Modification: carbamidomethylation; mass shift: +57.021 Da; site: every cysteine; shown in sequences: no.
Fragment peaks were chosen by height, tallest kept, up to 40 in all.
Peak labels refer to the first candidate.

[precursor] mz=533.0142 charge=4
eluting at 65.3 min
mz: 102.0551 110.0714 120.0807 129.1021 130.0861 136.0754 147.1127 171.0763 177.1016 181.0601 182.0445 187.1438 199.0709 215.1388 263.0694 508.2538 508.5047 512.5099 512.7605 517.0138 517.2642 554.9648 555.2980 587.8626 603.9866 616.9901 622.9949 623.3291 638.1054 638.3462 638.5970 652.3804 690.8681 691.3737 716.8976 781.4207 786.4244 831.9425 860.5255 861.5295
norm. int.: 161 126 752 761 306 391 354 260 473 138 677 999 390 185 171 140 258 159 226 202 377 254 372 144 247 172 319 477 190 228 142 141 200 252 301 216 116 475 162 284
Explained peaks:
102.0551  imm E
120.0807  imm F
129.1021  y_1-H2O
130.0861  y_1-NH3
147.1127  y_1
199.0709  b_2-CH4SO
263.0694  b_2
517.0138  precursor-CH4SO++++
517.2642  precursor-CH4SO++++ 13C
554.9648  y_14+++
555.2980  y_14+++ 13C
603.9866  y_15+++
622.9949  y_16+++
623.3291  y_16+++ 13C
652.3804  y_11++
716.8976  y_12++
781.4207  y_13++
831.9425  y_14++
Top candidate: DM(ox)GFTEEEFKRLNINAAK (high)
PTMs: oxidation on M2; Monoisotopic mass: 2128.0259 Da; Mass error: +0.8 ppm; Intensity explained: 51%; Bonds covered: 7 of 17; Taxon: Homo sapiens; Measured neutral mass: 2128.028 Da

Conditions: The sample analysed here came from Homo sapiens. Experimental condition: clinical group: acute myeloid leukemia; method: Q Exactive LC-MS/MS. The digestion used trypsin. Fragmentation = HCD.